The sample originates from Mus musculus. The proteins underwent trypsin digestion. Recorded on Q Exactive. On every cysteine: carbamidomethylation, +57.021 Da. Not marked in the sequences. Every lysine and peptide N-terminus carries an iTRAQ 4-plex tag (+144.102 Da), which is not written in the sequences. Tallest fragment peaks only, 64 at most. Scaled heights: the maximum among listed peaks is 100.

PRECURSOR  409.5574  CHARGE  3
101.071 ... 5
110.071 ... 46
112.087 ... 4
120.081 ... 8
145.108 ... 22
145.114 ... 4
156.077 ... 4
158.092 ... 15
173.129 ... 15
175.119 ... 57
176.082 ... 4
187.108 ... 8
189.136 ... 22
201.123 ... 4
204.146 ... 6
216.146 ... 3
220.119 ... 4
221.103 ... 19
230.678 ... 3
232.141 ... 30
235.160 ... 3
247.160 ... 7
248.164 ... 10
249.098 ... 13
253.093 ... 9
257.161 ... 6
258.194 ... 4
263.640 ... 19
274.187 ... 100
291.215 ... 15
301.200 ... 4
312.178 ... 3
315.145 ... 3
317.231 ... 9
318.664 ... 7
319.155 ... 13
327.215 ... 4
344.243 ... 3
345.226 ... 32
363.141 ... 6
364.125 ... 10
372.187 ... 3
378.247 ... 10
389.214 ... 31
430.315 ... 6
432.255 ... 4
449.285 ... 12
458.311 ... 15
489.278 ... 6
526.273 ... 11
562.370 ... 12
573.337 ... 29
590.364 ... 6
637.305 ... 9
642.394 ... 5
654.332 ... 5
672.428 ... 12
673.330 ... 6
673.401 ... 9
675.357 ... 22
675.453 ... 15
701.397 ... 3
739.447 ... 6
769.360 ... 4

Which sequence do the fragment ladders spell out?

Taking the precursor at m/z 409.5574 with its charge of 3+, we get a neutral mass of 1225.650 Da.

y ladder, starting at 19.018 for water plus a proton, read from the C-terminus:
y1 175.119: +156.101 = R
y2 274.187: +99.068 = V
y3 389.214: +115.027 = D
y4 526.273: +137.059 = H
y5 654.332: +128.059 = Q
y6 769.360: +115.028 = D
Taking the last y ion from MH+ leaves 457.30 = a gap, left open

b series, N-terminal end first, starting from the mass of a proton (1.007):
b1 232.141: +231.134 = S with the terminal +144.10
b2 345.226: +113.085 = L/I
b3 458.311: +113.085 = L/I
b4 573.337: +115.026 = D
b5 701.397: +128.060 = Q

Calculated mass 1225.654 Da; matched peptide SILDQHDVR. Telling L from I takes more than these masses.

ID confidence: secure, 99%
Interpreted peaks: 101.071 = immonium Q, 110.071 = immonium H, 112.087 = immonium R-NH3, 145.108 = intact tag, 158.092 = y1-NH3+, 175.119 = y1+, 204.146 = a1+, 232.141 = b1+, 253.093 = internal HD, 257.161 = y2-NH3+, 263.640 = y4++, 274.187 = y2+, 317.231 = a2+, 318.664 = y5-H2O++, 319.155 = y5-NH3++, 327.215 = b2-H2O+, 345.226 = b2+, 372.187 = y3-NH3+, 389.214 = y3+, 430.315 = a3+, 458.311 = b3+, 526.273 = y4+, 573.337 = b4+, 637.305 = y5-NH3+, 654.332 = y5+, 673.401 = a5+, 701.397 = b5+, 769.360 = y6+